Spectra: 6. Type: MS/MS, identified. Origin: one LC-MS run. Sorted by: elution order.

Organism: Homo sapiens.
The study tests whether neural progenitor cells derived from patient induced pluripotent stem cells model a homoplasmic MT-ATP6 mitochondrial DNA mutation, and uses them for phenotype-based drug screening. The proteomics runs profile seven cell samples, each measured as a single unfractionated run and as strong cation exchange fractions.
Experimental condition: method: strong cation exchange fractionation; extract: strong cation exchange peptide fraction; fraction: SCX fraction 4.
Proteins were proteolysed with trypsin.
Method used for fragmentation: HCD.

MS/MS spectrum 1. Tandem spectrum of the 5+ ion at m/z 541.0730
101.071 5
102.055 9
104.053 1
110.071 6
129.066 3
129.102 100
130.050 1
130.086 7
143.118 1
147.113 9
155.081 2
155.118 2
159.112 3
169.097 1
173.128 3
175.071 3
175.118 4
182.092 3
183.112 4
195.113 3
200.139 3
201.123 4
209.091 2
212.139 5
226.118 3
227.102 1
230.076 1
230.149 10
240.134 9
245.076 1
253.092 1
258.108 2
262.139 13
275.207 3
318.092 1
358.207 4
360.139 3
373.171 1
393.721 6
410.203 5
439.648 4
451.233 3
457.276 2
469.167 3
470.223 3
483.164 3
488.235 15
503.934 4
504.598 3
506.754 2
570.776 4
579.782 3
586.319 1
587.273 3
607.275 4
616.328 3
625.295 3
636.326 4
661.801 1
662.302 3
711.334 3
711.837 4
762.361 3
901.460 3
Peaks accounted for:
129.102: y1-H2O
488.235: y4
262.139: y2
230.149: b2
102.055: imm(E)
147.113: y1
130.086: y1-NH3
393.721: y7++
101.071: imm(Q)
212.139: b2-H2O
358.207: b3
636.326: y11++
570.776: y10-H2O++
587.273: b10++
579.782: y10++
470.223: y4-H2O
901.460: y8
451.233: y8++
616.328: y5
457.276: b4
506.754: y9-NH3++
373.171: y3-H2O
586.319: b5
Sequence: TKQVEKNDDDQKIEQDGIKPEDK picked at isotope +1
ID confidence: fairly confident, 90%

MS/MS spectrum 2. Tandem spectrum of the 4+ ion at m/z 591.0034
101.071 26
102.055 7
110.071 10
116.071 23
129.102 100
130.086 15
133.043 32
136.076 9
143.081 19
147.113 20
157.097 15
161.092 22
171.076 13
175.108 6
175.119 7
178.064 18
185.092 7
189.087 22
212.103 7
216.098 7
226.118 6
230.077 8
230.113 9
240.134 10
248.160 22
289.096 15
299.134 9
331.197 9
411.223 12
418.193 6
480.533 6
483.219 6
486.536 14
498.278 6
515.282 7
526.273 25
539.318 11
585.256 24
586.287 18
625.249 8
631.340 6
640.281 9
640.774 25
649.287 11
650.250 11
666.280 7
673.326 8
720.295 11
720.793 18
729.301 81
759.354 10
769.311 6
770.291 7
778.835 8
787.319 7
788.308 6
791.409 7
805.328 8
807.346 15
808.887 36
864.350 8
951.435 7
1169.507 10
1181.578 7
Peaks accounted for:
129.102: y1-H2O
729.301: y11++
133.043: imm(C(cam))
101.071: imm(Q)
640.774: y10-NH3++
585.256: y9++
116.071: y2-NH3++
248.160: y2
161.092: a2
189.087: b2
147.113: y1
720.793: y11-NH3++
130.086: y1-NH3
807.346: y13++
157.097: internal GV
289.096: internal C[Carbamidomethyl]Q
486.536: y11+++
171.076: b2-H2O
411.223: y3
539.318: y4
649.287: y10++
720.295: y11-H2O++
1169.507: y9
110.071: imm(H)
136.076: imm(Y)
230.113: internal TQ
299.134: b3-H2O
640.281: y10-H2O++
805.328: b8
778.835: y12++
230.077: internal ND
212.103: internal TQ-H2O
787.319: b8-H2O
951.435: y7
791.409: y6
216.098: internal TN
418.193: b4
788.308: b8-NH3
Sequence: STQTTNDGVC[Carbamidomethyl]QSMC[Carbamidomethyl]HDKYTK
ID confidence: confident, 99%

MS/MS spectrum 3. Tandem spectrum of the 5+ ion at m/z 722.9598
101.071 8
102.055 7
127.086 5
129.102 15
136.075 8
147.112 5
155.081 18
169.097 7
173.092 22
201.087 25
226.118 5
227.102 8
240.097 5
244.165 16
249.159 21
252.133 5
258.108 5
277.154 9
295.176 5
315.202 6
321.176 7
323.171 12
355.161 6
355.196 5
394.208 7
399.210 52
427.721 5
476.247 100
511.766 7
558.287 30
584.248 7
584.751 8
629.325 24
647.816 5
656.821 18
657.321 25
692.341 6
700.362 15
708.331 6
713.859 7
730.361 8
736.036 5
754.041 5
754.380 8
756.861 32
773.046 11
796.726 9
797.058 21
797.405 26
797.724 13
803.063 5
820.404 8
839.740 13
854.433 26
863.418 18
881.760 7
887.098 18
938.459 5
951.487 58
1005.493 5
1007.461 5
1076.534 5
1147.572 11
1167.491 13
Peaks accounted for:
476.247: y11++
951.487: y11
399.210: y9++
756.861: b15++
558.287: y6
854.433: y10
657.321: b13++ M+1
201.087: b2
629.325: y7
173.092: a2
797.058: b23+++
155.081: internal PG
887.098: b26+++
863.418: b25+++
656.821: b13++
244.165: y2
700.362: y8
129.102: y1-H2O
839.740: b24+++
323.171: internal APGP
101.071: imm(Q)
754.380: b22+++ M+1
227.102: internal EP
169.097: internal AP
102.055: imm(E)
511.766: y12++
394.208: internal PGPAA
355.161: internal PEQ
692.341: b14++
315.202: y3
427.721: y10++
1076.534: y13-NH3
355.196: internal PEK
938.459: b28+++
240.097: internal EQ-H2O
147.112: y1
127.086: internal PG-CO
226.118: internal APG
252.133: internal PGP
258.108: internal EQ
647.816: b13-H2O++
754.041: b22+++
1005.493: y12-NH3
Sequence: AEPEKTEGAAEAKAEPPKAPEQEQAAPGPAAGGEAPK picked at isotope +1
ID confidence: fairly confident, 90%

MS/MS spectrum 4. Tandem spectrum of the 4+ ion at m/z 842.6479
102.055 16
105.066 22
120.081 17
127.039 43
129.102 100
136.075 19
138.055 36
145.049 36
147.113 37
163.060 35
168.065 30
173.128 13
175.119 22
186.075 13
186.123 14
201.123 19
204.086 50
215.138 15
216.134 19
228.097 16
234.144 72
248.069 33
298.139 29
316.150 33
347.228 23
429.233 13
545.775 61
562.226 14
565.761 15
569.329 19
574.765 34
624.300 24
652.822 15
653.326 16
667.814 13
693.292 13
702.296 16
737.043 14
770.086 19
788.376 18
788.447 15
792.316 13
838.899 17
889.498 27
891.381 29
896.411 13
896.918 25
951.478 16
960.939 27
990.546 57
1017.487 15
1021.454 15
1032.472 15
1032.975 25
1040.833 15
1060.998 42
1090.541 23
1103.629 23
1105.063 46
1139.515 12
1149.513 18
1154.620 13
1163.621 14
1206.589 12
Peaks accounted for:
129.102: y1-H2O
234.144: y2
545.775: y9++
1060.998: y19++
147.113: y1
574.765: b10++
248.069: b2
316.150: internal EVS
298.139: internal EVS-H2O
891.381: b8
960.939: y17++
1032.975: b19++ M+1
896.918: b16++
624.300: b11++
1090.541: y9
216.134: y2-H2O
788.376: y14++
838.899: y15++
102.055: imm(E)
653.326: y11++ M+1
652.822: y11++
1032.472: b19++
1017.487: y18++
1040.833: y28+++
565.761: b10-H2O++
667.814: b12++
429.233: internal EVSI
896.411: y16++
792.316: b7
1139.515: b21++
Sequence: SC[Carbamidomethyl]ASKEEVKEVSIEDTGVDVDPEKLEMESK
ID confidence: fairly confident, 90%

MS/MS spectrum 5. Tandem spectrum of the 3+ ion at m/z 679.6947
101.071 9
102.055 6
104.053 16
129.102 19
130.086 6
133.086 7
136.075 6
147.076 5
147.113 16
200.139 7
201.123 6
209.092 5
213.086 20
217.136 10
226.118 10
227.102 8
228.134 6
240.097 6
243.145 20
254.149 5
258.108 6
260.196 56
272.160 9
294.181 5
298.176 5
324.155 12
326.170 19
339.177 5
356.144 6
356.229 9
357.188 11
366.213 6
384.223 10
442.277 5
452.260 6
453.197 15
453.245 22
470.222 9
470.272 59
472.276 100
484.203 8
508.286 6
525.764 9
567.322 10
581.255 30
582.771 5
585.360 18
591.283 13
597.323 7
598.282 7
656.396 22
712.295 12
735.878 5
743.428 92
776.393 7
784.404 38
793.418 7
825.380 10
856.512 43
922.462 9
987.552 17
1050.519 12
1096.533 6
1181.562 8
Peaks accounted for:
472.276: y4
743.428: y7
470.272: b4
260.196: y2
856.512: y8
784.404: y14++
581.255: internal PPEEQ
656.396: y6
453.245: b4-NH3
213.086: internal PD
243.145: b2
129.102: y1-H2O
326.170: internal LPD
585.360: y5
987.552: y9
147.113: y1
104.053: imm(M)
453.197: internal PPEE
591.283: b10++
1050.519: b9
712.295: internal PPEEQM
324.155: internal PPE
357.188: b3
567.322: b5
226.118: b2-NH3
525.764: b9++
272.160: internal ISA
101.071: imm(Q)
356.229: internal KNL
922.462: b8
1181.562: b10
227.102: internal PE
484.203: internal PEEQ
776.393: b7-NH3
793.418: b7
200.139: internal NL-CO
258.108: internal EQ
102.055: imm(E)
240.097: internal EQ-H2O
201.123: internal IS
130.086: y1-NH3
452.260: b4-H2O
356.144: internal PEE
228.134: internal NL
339.177: b3-H2O
582.771: b10-NH3++
735.878: y13++
254.149: internal ISA-H2O
209.092: internal PE-H2O
442.277: a4
Sequence: NKNLPPEEQMISALPDIK
ID confidence: confident, 99%

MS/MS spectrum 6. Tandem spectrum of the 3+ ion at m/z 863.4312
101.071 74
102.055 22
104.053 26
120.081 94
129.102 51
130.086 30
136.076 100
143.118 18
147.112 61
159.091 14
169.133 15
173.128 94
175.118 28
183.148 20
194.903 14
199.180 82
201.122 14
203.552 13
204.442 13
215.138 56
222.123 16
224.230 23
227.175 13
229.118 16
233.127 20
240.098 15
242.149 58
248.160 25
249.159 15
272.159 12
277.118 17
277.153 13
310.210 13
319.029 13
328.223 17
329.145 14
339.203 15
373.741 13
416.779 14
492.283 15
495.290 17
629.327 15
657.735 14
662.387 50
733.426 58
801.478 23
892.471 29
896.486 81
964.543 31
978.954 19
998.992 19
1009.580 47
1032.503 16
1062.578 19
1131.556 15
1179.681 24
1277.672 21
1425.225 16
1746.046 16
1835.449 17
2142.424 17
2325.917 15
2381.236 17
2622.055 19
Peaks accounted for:
136.076: imm(Y)
173.128: a2
896.486: y8
101.071: imm(Q)
147.112: y1
242.149: internal AGI
733.426: y7
129.102: y1-H2O
662.387: y6
1009.580: y9
130.086: y1-NH3
104.053: imm(M)
248.160: y2
1179.681: y11
102.055: imm(E)
492.283: y4
201.122: b2
272.159: internal TGI
Sequence: TVDGMQQEGTPYTGILYAGIMLTK picked at isotope +1
ID confidence: fairly confident, 90%